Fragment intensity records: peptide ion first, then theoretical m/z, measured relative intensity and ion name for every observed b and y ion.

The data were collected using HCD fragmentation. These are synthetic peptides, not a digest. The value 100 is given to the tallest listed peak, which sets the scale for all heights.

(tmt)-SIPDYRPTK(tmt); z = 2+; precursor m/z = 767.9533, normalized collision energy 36
317.202/36 (b1),
365.742/1 (y4^2),
376.276/15 (y1),
430.286/41 (b2),
447.274/67 (y5^2),
481.269/3 (b6^2),
553.314/7 (y7^2),
574.376/28 (y3),
580.319/1 (b8^2),
609.856/3 (y8^2),
642.366/62 (b4),
730.477/2 (y4),
805.429/2 (b5),
893.541/100 (y5),
961.530/6 (b6),
1008.568/2 (y6),
1105.620/38 (y7),
1218.704/7 (y8)

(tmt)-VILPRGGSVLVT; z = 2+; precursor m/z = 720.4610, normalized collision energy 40
120.066/10 (y1),
219.134/17 (y2),
329.239/100 (b1),
433.295/2 (b6^2),
442.323/58 (b2),
461.805/4 (b7^2),
505.321/24 (b8^2),
554.856/39 (b9^2),
555.407/77 (b3),
611.398/48 (b10^2),
632.361/4 (y7),
652.460/2 (b4),
660.932/15 (b11^2),
788.462/1 (y8),
885.515/13 (y9),
922.604/1 (b7),
998.599/9 (y10),
1009.636/4 (b8),
1108.704/8 (b9),
1111.683/20 (y11),
1221.788/10 (b10)

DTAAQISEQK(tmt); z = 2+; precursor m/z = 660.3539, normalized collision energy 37
217.082/11 (b2),
288.119/20 (b3),
359.156/26 (b4),
376.276/33 (y1),
487.215/10 (b5),
504.334/34 (y2),
600.299/5 (b6),
633.377/19 (y3),
720.409/100 (y4),
833.493/40 (y5),
961.552/12 (y6)

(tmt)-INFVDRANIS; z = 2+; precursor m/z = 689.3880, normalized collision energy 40
219.134/10 (y2),
343.254/61 (b1),
457.297/62 (b2),
487.785/41 (b6^2),
523.303/6 (b7^2),
560.315/97 (y5),
580.325/55 (b8^2),
604.366/100 (b3),
636.867/9 (b9^2),
675.342/10 (y6),
703.434/51 (b4),
774.410/10 (y7),
818.461/70 (b5),
921.479/17 (y8),
1035.522/48 (y9),
1159.642/8 (b8)

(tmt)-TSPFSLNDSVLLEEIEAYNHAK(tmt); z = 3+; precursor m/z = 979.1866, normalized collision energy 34
292.690/22 (y3^2),
331.218/31 (b1),
376.276/88 (y1),
418.250/27 (b2),
431.243/26 (y5^2),
447.313/100 (y2),
466.761/29 (y6^2),
531.282/21 (y7^2),
584.372/88 (y3),
587.825/16 (y8^2),
662.371/61 (b4),
698.415/74 (y4),
716.867/19 (y10^2),
749.403/46 (b5),
861.478/84 (y5),
862.487/76 (b6),
932.515/88 (y6),
976.530/21 (b7),
1061.558/84 (y7),
1091.557/38 (b8),
1174.642/50 (y8),
1178.589/36 (b9),
1277.657/91 (b10),
1303.684/26 (y9),
1390.742/77 (b11),
1432.727/27 (y10),
1545.811/29 (y11)

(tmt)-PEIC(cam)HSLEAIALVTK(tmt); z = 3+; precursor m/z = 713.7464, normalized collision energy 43
376.276/62 (y1),
433.723/36 (b5^2),
456.266/59 (b2),
477.239/66 (b6^2),
477.323/52 (y2),
533.781/6 (b7^2),
569.350/56 (b3),
576.392/27 (y3),
598.303/23 (b8^2),
633.821/11 (b9^2),
689.476/11 (y4),
729.380/100 (b4),
760.513/16 (y5),
866.439/10 (b5),
873.597/3 (y6),
944.634/2 (y7),
953.471/5 (b6),
1195.598/2 (b8)

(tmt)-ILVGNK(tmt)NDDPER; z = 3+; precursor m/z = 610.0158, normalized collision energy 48
175.119/88 (y1),
304.162/4 (y2),
343.254/37 (b1),
401.214/100 (y3),
456.338/24 (b2),
516.241/4 (y4),
555.407/5 (b3),
612.428/2 (b4),
726.471/2 (b5)

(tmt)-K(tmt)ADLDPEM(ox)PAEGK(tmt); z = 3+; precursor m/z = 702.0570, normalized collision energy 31
365.718/10 (y5^2),
376.276/2 (y1),
387.250/12 (b3^2),
433.297/9 (y2),
439.236/4 (y6^2),
443.792/2 (b4^2),
501.305/100 (b5^2),
549.832/3 (b6^2),
552.284/7 (y8^2),
562.340/9 (y3),
614.353/19 (b7^2),
633.377/5 (y4),
687.871/30 (b8^2),
730.430/34 (y5),
771.916/2 (b10^2),
773.492/2 (b3),
836.437/2 (b11^2),
877.465/2 (y6),
886.576/1 (b4),
1001.603/14 (b5),
1103.560/11 (y8),
1227.698/4 (b7),
1331.671/1 (y10),
1374.734/2 (b8)

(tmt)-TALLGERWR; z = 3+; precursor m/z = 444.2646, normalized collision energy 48
175.119/39 (y1),
259.153/5 (y3^2),
331.218/59 (b1),
352.185/2 (y5^2),
361.198/19 (y2),
402.255/100 (b2),
408.727/4 (y6^2),
465.269/2 (y7^2),
500.788/2 (y8^2),
515.339/27 (b3),
517.299/2 (y3),
628.423/3 (b4),
685.445/2 (b5),
703.363/3 (y5),
816.448/2 (y6)

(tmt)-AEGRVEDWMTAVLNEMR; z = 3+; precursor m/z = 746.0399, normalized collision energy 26
175.119/10 (y1),
306.159/30 (y2),
493.759/100 (b7^2),
738.361/10 (b11^2),
787.895/20 (b12^2),
901.459/10 (b14^2),
933.482/20 (y8),
965.980/30 (b15^2),
1250.602/40 (y10)